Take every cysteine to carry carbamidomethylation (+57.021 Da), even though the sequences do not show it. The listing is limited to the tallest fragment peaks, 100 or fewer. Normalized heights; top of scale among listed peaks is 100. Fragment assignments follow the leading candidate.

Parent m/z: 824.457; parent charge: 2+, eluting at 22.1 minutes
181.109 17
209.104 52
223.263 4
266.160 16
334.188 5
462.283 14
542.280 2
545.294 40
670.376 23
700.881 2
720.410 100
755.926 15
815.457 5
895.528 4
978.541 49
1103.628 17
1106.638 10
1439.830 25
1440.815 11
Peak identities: 545.294: y(5); 978.541: y(9); 1106.638: y(10); 1439.830: y(13); 720.410: y(13)++; 755.926: y(14)++; 209.104: b(2); 542.280: b(5); 670.376: b(6); 1103.628: b(10); 700.881: b(13)++; 181.109: a(2); 815.457: parent-H2O++; 266.160: int. HK; 334.188: int. PVH; 462.283: int. PVHK
Suggested sequence: HAPVHKPAHKPAETK [90%]
Mods: none
Elemental formula: C74H118N24O19
Calculated monoisotopic mass: 1646.9005 Da
Matched intensity: 95%
Bonds covered: 6 of 14
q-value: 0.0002
Protein match: Tryptophan 2-monooxygenase (PP_4983, Q88D45)
Order not fixed by the main ion series: P3-H5, P7-K10, P11-E13, T14-K15

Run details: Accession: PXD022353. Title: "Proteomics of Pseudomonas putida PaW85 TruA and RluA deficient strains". Species of origin: Pseudomonas putida KT2440. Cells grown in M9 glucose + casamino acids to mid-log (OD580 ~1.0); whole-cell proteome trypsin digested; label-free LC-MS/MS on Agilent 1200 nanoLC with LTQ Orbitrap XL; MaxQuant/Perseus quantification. The sample: strain: PaW85 (KT2440 isogenic); material: whole cells; genotype: wild type; medium: M9 glucose + casamino acids; time: mid-log phase. Protein cleavage by trypsin. Spectra were acquired on LTQ Orbitrap XL.